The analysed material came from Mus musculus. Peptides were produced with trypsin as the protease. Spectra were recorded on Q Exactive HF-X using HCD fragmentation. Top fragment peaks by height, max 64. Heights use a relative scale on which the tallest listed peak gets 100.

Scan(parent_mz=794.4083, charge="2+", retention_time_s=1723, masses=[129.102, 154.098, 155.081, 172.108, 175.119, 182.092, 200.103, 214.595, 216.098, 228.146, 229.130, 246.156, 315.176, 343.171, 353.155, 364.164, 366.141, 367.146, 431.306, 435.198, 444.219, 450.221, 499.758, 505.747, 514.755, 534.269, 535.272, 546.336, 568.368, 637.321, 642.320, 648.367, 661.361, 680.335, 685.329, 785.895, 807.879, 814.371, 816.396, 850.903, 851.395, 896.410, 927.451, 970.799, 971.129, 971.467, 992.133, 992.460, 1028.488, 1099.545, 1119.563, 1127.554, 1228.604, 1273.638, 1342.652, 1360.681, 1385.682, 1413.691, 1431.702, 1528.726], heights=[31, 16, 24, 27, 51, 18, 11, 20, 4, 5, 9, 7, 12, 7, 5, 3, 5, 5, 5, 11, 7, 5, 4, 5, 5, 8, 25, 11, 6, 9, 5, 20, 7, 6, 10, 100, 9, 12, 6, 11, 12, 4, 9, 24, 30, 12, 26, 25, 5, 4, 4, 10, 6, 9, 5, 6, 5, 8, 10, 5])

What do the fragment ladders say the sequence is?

The neutral mass is 1586.802 Da for the 2+ precursor at m/z 794.4083.

y ions in order from the C-terminus, measured from water plus a proton (19.018):
y1 175.119: +156.101 = R
y2 246.156: +71.037 = A
y? 661.361: +415.205 = a gap, not read here
y? 1119.563: +458.202 = a gap, not read here
y? 1273.638: +154.075 = a gap consistent with G + P
y? 1360.681: +87.043 = S
y? 1431.702: +71.021 = A
Step from the final y ion to the whole peptide (MH+): 156.11 = R

b ions: N-terminus first, starting mass one proton (1.007):
b2 228.146: +227.139 = a gap consistent with A + R, or L/I + N, or Q + V
b3 315.176: +87.030 = S
b? 685.329: +370.153 = a gap, not read here
b? 814.371: +129.042 = E
b? 927.451: +113.080 = L/I
b? 1028.488: +101.037 = T
b? 1127.554: +99.066 = V
b? 1228.604: +101.050 = T
b? 1342.652: +114.048 = N
b? 1413.691: +71.039 = A
The whole peptide (MH+ - H2O) lies 156.11 above the last b ion, matching R

Joining the ladders at b 685.329 and y 1119.563: 216.08 = a gap consistent with C + L/I, or D + T, or E + S

Sequence with mass gaps: RAS[154.075 Da][216.08 Da]ELTVTNAR. Each L may be isoleucine.

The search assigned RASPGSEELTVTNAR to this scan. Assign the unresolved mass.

154.075 Da is PG, whose residues add up to 154.074.
216.08 Da is SE, whose residues add up to 216.075.
Whole peptide: calculated 1586.801 Da, measured 1586.802.

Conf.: 99%
Annotated peaks: PG internal (155.081), y1 (175.119), TN internal (216.098), b2 (228.146), y2-17 (229.130), y2 (246.156), b3 (315.176), b7(2+) (343.171), y4-17 (444.219), b10-18(2+) (505.747), b10(2+) (514.755), y12(2+) (637.321), y6 (661.361), b7 (685.329), parent-17(2+) (785.895), b8 (814.371), b9 (927.451), b10 (1028.488), y10 (1119.563), b11 (1127.554), b12 (1228.604), y12 (1273.638), b13 (1342.652), y13 (1360.681), b14 (1413.691), y14 (1431.702)